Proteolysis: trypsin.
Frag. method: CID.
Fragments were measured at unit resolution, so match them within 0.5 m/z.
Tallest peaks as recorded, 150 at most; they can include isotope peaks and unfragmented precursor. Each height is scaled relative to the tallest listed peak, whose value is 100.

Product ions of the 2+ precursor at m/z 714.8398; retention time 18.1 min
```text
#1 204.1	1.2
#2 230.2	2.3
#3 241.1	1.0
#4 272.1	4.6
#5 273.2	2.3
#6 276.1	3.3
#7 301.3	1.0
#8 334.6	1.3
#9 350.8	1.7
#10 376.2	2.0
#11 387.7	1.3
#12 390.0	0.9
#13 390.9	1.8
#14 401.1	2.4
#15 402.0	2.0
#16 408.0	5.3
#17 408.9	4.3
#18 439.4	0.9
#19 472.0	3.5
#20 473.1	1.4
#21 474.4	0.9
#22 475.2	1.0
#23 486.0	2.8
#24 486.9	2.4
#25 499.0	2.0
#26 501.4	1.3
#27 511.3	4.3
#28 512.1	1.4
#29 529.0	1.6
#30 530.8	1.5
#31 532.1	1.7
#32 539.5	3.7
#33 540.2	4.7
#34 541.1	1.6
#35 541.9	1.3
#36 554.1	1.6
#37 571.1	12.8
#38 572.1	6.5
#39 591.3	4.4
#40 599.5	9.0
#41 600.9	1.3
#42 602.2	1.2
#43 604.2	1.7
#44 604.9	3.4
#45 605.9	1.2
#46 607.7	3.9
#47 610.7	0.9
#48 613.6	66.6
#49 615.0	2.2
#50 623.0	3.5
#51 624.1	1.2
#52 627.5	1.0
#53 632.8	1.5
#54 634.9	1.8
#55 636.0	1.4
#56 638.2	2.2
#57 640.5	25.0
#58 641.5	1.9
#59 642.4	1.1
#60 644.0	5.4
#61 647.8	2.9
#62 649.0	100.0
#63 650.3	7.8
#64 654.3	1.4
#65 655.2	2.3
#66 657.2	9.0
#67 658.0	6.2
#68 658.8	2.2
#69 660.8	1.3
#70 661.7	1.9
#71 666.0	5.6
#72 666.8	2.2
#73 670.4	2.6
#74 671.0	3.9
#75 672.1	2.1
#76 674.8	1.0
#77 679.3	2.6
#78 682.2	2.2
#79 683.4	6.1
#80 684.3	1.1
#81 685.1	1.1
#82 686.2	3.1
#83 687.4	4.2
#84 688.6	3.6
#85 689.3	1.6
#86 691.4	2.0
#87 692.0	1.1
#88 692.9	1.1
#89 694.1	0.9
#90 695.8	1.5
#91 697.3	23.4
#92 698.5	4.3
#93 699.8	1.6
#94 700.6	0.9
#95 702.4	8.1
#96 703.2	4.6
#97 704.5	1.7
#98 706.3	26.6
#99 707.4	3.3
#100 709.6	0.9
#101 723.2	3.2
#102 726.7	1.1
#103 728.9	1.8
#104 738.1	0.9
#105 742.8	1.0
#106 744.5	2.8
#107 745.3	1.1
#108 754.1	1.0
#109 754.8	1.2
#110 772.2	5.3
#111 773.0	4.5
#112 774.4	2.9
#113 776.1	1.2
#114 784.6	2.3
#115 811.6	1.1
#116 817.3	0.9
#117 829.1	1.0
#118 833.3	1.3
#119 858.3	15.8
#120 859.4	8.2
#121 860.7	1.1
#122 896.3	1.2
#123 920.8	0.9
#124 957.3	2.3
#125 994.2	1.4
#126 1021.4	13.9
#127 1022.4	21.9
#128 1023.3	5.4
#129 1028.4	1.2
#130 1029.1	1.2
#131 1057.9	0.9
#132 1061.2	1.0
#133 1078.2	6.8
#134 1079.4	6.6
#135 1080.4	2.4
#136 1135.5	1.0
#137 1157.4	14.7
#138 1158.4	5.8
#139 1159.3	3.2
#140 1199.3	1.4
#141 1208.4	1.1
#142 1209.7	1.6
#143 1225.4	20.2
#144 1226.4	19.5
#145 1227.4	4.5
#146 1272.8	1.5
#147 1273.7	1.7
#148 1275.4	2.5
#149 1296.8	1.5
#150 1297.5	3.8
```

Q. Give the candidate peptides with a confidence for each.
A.
1. [TMT6plex]-GNAGQSNYGFAN 0.99

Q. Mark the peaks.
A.
* 1225.4 = b10
* 1226.4 = b10 13C
* 858.3 = b7
* 1021.4 = b8
* 571.1 = y5
* 657.2 = b5
* 859.4 = b7 13C
* 572.1 = y5 13C
* 408.0 = y4
* 772.2 = y7
* 401.1 = b2
* 957.3 = y9

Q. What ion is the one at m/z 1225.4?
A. At m/z 1225.4: b10, corresponding to the first 10 residues (GNAGQSNYGF), charge 1+.

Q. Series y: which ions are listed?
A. y4, y5, y7 and y9.

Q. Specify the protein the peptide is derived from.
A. Fatty acid synthase (FASN, P49327), residues 2027 to 2038.

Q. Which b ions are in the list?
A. b2, b5, b7, b8 and b10.